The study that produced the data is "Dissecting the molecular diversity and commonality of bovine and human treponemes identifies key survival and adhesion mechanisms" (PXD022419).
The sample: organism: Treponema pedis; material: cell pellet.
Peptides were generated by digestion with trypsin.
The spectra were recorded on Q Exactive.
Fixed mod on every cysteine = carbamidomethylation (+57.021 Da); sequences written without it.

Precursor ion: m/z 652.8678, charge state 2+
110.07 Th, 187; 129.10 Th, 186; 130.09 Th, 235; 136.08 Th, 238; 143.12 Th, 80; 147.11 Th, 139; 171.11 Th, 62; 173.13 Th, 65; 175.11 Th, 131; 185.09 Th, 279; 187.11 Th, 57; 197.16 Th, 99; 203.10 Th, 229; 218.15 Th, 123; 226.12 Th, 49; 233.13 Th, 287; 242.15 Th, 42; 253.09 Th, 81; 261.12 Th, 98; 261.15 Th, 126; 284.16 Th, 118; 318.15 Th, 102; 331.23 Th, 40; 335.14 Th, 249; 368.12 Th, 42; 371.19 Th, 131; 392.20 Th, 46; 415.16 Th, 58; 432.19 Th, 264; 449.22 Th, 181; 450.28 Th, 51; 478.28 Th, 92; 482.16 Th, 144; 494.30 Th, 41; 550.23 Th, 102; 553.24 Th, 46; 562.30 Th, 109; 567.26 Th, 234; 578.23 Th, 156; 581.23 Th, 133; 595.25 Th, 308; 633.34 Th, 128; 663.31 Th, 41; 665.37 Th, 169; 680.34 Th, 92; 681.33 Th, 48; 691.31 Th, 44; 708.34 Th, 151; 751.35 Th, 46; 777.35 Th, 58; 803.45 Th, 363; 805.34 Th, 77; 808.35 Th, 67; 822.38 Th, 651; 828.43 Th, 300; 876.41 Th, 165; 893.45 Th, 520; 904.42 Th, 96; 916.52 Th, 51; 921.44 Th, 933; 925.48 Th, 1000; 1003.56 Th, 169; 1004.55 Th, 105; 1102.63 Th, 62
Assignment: TTVSIGLALGMNK (almost certain, 99%)
Theoretical neutral mass: 1303.7170 Da
Precursor error: +3.1 ppm
Intensity explained: 28%
Bonds covered: 10 of 12
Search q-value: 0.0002
Protein: Formate--tetrahydrofolate ligase (fhs, S6A2T9)
Precursor neutral mass: 1303.721 Da
Residues whose order the peaks leave open: G6-L7
Annotated peaks:
- y1-18, 129.10
- y1-17, 130.09
- y1, 147.11
- a2, 175.11
- b2-18, 185.09
- b2, 203.10
- GLA internal, 242.15
- y2, 261.15
- b3-18, 284.16
- b4-18, 371.19
- y3, 392.20
- y4-17, 432.19
- y4, 449.22
- y5, 562.30
- y6, 633.34
- y8, 803.45
- y9, 916.52
- y10, 1003.56
- y11, 1102.63